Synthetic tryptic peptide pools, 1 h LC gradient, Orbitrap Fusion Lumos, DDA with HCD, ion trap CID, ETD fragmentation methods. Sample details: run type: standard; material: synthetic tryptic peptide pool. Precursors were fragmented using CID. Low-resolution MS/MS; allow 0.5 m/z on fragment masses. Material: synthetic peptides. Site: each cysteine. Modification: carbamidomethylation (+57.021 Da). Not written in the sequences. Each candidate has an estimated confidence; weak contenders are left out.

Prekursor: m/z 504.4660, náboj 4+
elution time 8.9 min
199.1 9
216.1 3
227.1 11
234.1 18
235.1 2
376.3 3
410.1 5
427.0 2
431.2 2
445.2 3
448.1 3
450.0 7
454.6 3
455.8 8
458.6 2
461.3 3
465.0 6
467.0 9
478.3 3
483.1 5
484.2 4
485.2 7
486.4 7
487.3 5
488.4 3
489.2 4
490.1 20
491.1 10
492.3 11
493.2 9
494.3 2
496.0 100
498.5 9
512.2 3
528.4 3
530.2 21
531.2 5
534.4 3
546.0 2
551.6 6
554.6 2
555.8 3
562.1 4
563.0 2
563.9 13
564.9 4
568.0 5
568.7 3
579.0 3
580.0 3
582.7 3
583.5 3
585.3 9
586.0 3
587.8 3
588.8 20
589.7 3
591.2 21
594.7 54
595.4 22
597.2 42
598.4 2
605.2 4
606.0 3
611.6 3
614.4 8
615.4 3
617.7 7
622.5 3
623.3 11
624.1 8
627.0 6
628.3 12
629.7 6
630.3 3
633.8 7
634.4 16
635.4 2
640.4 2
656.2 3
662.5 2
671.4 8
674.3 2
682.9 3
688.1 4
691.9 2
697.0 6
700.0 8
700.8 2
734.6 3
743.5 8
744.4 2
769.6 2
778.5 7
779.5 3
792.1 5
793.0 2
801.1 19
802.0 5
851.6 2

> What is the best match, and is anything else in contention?
PESTDSGNTHQTHMEESK, 99%

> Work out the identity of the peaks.
227.1 (b2) | 234.1 (y2) | 467.0 (y12^3) | 492.3 (y4) | 496.0 (y13^3) | 530.2 (b5) | 531.2 (b5 iso1) | 563.9 (y9^2) | 594.7 (b16^3) | 597.2 (y16^3) | 614.4 (y10^2) | 623.3 (y5) | 628.3 (b12^2) | 671.4 (y11^2) | 674.3 (b7) | 700.0 (y12^2) | 743.5 (y13^2) | 801.1 (y14^2)

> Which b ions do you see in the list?
b2, b5, b7, b12 and b16.

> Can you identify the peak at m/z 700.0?
m/z 700.0 = y12^2; the last 12 residues (GNTHQTHMEESK), charge 2+.

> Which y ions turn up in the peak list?
y2, y4, y5, y9, y10, y11, y12, y13, y14 and y16.